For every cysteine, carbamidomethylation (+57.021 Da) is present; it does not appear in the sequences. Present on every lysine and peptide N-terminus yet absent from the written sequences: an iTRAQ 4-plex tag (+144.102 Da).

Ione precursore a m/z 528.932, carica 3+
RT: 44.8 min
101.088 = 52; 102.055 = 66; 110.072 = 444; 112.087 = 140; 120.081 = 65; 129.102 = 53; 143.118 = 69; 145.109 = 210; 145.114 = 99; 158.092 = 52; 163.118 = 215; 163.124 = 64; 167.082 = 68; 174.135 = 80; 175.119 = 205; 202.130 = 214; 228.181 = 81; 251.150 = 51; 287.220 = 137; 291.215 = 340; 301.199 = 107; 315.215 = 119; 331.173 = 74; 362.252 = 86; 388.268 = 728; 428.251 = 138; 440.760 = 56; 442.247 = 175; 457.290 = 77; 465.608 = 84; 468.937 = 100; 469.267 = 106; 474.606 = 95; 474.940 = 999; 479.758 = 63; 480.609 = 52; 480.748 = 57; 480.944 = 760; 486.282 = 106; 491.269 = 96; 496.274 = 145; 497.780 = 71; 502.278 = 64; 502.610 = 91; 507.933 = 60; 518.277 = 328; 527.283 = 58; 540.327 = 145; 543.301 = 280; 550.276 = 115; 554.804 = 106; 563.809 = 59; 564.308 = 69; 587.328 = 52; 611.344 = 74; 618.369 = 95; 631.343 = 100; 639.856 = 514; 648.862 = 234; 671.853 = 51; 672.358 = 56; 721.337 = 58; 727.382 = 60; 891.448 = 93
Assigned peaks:
mz,ion
388.268,y_2
291.215,y_1
543.301,b_5
202.130,b_1
145.109,whole tag
442.247,b_8++
496.274,precursor-H3PO4+++
112.087,R-NH3 immonium
287.220,a_2
315.215,b_2
550.276,b_10-H3PO4++
486.282,b_4
174.135,a_1
457.290,y_3-H3PO4
727.382,b_7
Rank 1: GINGGPSRM(+15.99)S(+79.97)PK
Chance of being right: 98%
Bonds covered: 8 of 11
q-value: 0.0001
Source protein: Ataxin-2-like protein (Atxn2l, Q7TQH0)
Location: 398-409
Organism: Mus musculus
Neutral mass: 1583.774 Da

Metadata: The sample under study is from Mus musculus. The sample was digested using trypsin. The spectra were recorded on Q Exactive.